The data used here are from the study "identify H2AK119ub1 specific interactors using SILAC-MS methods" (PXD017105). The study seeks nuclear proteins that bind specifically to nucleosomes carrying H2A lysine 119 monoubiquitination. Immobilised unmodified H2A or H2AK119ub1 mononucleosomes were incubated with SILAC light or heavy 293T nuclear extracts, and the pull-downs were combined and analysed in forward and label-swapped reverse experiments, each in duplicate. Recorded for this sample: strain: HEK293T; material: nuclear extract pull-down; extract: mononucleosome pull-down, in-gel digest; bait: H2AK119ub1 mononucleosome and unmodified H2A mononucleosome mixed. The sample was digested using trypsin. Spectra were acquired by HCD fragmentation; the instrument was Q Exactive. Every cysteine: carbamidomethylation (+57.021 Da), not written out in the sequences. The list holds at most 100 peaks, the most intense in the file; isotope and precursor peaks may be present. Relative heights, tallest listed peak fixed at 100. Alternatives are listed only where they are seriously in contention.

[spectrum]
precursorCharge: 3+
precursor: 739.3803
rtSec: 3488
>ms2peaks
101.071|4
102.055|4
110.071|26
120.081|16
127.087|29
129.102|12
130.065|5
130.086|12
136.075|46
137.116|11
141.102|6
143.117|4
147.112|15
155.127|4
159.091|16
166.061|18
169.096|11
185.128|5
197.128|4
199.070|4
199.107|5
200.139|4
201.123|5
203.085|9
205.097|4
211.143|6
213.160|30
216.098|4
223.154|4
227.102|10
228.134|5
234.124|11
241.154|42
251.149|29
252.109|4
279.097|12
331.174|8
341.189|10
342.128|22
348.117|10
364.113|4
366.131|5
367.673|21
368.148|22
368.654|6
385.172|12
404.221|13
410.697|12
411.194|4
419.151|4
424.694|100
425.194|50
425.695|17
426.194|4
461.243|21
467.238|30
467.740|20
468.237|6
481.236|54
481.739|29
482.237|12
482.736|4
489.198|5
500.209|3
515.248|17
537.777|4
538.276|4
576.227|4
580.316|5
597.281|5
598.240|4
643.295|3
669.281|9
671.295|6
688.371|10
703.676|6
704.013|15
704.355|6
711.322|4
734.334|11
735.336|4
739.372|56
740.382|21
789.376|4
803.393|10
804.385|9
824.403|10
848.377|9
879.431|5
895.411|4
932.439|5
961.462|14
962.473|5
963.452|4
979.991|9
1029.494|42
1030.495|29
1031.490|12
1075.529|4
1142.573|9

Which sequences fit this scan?
IHCSVHNIIIPEDFSIADK(+8.01)
Confidence: secure, 99%
Alternative assignments: -

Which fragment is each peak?
102.055 imm(E) | 110.071 imm(H) | 120.081 imm(F) | 137.116 y1-H2O | 155.127 y1 | 223.154 a2 | 251.149 b2 | 341.189 y3 | 342.128 int(PED) | 367.673 b6(2+) | 424.694 b7(2+) | 425.194 b7(2+) iso1 | 425.695 b7(2+) iso2 | 426.194 b7(2+) iso3 | 481.236 b8(2+) | 481.739 b8(2+) iso1 | 482.237 b8(2+) iso2 | 482.736 b8(2+) iso3 | 489.198 int(PEDF) | 515.248 y9(2+) | 537.777 b9(2+) | 538.276 b9(2+) iso1 | 576.227 int(PEDFS) | 597.281 b5 | 688.371 y6 | 734.334 b6 | 735.336 b6 iso1 | 739.372 parent(3+) | 803.393 y7 | 848.377 b7 | 932.439 y8 | 961.462 b8 | 962.473 b8 iso1 | 1029.494 y9 | 1030.495 y9 iso1 | 1031.490 y9 iso2 | 1142.573 y10